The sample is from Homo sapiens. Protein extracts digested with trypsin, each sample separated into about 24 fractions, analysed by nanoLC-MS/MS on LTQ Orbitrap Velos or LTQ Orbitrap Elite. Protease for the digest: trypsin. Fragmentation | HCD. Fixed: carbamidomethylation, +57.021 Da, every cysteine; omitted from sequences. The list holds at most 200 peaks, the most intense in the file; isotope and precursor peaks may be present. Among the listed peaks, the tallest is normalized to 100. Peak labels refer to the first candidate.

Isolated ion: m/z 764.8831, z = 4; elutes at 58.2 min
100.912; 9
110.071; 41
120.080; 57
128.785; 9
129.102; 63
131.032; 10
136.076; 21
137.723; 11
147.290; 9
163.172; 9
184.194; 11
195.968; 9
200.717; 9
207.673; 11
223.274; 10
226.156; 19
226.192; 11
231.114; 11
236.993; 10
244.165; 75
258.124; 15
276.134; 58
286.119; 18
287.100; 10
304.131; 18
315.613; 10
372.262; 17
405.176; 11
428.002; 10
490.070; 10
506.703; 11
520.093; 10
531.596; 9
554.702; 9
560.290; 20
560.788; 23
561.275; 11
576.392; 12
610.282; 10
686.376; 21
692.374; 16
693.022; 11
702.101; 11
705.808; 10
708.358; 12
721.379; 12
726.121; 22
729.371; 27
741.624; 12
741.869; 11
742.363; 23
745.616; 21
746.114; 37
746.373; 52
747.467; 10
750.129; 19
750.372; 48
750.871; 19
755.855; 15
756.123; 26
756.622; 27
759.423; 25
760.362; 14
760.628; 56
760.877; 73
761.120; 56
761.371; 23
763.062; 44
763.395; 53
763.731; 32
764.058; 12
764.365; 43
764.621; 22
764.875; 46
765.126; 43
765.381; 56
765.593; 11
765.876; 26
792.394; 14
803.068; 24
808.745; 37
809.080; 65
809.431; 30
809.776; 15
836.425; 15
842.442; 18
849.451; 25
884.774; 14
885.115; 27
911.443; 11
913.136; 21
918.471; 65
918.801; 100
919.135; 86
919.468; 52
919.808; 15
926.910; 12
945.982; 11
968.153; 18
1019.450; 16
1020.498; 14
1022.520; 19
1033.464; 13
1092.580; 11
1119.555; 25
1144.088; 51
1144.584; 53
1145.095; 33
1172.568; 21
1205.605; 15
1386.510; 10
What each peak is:
- y24^3+ 13C, 918.801
- y24^3+ 13C2, 919.135
- y2, 244.165
- parent-NH3^4+ 13C, 760.877
- y24^3+, 918.471
- y21^3+ 13C, 809.080
- y1-H2O, 129.102
- a2, 276.134
- imm F, 120.080
- parent-NH3^4+, 760.628
- y20^2+ 13C, 1144.584
- y20^3+ 13C, 763.395
- y24^3+ 13C3, 919.468
- y20^2+, 1144.088
- y20^3+, 763.062
- imm H, 110.071
- y21^3+, 808.745
- y20^2+ 13C2, 1145.095
- y20^3+ 13C2, 763.731
- y23^3+ 13C, 885.115
- y7, 849.451
- y13^2+, 759.423
- imm Y, 136.076
- y6, 686.376
- y2-H2O, 226.156
- b2, 304.131
- b2-H2O, 286.119
- y3, 372.262
- y18^3+, 692.374
- y23^3+, 884.774
- b3, 405.176
- y9, 1092.580
- b2-NH3, 287.100
Potential peptides:
- (+42.01)-NFTEVHPDYGSHIQALLDKYNAEKPK [0.90]
Elemental formula: C138H206N36O43; Theoretical neutral mass: 3055.5039 Da; Share of listed intensity explained: 49%; Protein: Catalase (CAT, P04040); Residues: 481-506; Neutral mass: 3055.503 Da
Probably mixed in: IREGMAALQSDPWQQELYR [z=3] - b7 729.371, y6 836.425, y8 1119.555, b11 1172.568